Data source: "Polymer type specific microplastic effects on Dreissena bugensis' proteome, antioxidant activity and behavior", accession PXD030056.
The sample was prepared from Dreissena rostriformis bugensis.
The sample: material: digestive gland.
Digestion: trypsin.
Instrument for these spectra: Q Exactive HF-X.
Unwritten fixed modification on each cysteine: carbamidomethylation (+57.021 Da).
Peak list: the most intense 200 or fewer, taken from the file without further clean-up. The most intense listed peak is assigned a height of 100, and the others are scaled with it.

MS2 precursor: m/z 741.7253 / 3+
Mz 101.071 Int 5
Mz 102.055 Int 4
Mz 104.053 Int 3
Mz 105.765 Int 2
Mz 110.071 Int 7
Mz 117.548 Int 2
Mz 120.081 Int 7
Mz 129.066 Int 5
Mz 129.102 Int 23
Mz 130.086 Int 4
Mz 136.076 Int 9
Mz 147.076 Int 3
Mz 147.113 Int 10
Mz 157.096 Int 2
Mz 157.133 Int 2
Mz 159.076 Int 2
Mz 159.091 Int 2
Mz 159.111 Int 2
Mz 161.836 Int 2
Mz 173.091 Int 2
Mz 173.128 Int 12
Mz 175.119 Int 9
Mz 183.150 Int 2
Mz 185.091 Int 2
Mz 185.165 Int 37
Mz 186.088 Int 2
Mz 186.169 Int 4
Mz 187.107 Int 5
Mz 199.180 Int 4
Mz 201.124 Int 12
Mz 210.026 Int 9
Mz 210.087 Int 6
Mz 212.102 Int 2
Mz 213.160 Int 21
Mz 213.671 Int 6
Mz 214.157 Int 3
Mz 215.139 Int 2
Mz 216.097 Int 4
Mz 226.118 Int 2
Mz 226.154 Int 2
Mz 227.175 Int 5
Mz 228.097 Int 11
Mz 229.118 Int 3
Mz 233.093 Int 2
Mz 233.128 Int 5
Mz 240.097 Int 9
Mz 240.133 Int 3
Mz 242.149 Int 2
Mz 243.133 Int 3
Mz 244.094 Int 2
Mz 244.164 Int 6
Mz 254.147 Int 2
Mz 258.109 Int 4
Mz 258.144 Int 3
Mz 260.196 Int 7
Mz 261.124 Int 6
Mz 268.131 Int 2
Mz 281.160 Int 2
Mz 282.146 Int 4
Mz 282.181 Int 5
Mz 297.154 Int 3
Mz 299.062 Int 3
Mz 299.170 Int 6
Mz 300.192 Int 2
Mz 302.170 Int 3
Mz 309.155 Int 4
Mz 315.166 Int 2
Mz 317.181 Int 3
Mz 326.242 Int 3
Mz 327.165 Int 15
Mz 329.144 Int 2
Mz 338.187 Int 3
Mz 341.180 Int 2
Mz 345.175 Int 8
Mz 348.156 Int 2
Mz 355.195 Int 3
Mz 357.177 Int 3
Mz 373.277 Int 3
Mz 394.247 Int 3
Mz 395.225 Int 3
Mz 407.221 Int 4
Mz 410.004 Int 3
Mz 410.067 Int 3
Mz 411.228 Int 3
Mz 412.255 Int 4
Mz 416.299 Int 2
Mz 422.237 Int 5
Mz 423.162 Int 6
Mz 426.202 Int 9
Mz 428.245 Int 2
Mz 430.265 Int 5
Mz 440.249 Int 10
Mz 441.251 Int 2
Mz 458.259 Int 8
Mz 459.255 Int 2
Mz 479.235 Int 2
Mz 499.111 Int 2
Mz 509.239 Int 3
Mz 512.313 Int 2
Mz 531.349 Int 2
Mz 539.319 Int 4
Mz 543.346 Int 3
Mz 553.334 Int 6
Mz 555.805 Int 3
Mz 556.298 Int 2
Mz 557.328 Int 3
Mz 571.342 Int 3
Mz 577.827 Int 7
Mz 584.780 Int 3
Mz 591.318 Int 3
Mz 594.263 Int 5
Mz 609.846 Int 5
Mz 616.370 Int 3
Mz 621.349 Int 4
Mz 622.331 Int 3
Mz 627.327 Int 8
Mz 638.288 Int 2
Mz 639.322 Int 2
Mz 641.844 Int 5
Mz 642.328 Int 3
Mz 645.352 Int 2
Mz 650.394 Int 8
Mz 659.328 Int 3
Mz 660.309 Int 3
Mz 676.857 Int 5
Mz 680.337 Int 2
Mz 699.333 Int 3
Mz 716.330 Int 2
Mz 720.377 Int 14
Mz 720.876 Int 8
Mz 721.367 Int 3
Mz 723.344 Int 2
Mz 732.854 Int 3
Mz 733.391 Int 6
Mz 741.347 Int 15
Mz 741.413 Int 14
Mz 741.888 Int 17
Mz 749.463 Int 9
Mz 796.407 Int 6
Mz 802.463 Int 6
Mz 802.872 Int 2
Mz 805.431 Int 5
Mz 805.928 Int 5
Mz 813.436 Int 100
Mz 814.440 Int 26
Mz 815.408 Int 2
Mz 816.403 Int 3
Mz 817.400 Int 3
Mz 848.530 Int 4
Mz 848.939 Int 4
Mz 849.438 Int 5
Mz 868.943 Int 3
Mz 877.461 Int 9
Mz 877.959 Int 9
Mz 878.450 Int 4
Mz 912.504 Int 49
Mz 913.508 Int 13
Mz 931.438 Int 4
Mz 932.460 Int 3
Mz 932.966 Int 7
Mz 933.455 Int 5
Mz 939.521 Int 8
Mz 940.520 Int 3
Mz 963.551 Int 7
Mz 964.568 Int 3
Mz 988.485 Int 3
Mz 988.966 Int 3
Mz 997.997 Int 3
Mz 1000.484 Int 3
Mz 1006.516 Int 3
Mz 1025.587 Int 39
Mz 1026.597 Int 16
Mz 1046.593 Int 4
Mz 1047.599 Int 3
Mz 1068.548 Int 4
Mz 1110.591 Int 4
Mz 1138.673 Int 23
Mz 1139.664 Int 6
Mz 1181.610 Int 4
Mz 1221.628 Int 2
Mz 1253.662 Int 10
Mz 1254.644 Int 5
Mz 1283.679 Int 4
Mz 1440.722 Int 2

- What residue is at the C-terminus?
  Lysine, K.

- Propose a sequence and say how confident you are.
  LVEQGSGLSVGQEHSVNELLK
Match confidence: 99%

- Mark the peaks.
  - a2, 185.17
- y1-H2O, 129.10
- b2, 213.16
- y13 2+, 720.38
- y1, 147.11
- y11, 1253.66
- y17 2+ isotope, 877.96
- y17 2+, 877.46
- y8, 939.52
- internal SGLS, 345.18
- y13 2+ isotope, 720.88
- y11 2+, 627.33
- H immonium, 110.07
- y2, 260.20
- y18-NH3 2+, 932.97
- y7, 802.46
- y15 2+, 805.43
- y15 2+ isotope, 805.93
- y16 2+ isotope, 849.44
- internal LSV-H2O, 282.18
- y12 2+, 676.86
- Q immonium, 101.07
- E immonium, 102.06
- y1-NH3, 130.09
- y16 2+, 848.94
- y9, 1068.55
- a2 isotope, 186.17
- y17-NH3 2+, 868.94
- internal SGL, 258.14
- y8 isotope, 940.52
- internal VEQ, 357.18
- y5, 616.37
- y3, 373.28
- internal SGL-H2O, 240.13
- internal LSV, 300.19
- internal GSGL, 315.17
Probably co-isolated: TVTAM(+15.99)DVVYALKR [z=2] - y1 175.12, b2 201.12, b3 302.17, y3 416.30, y5 650.39, y6 749.46, y7 848.53, y9 1110.59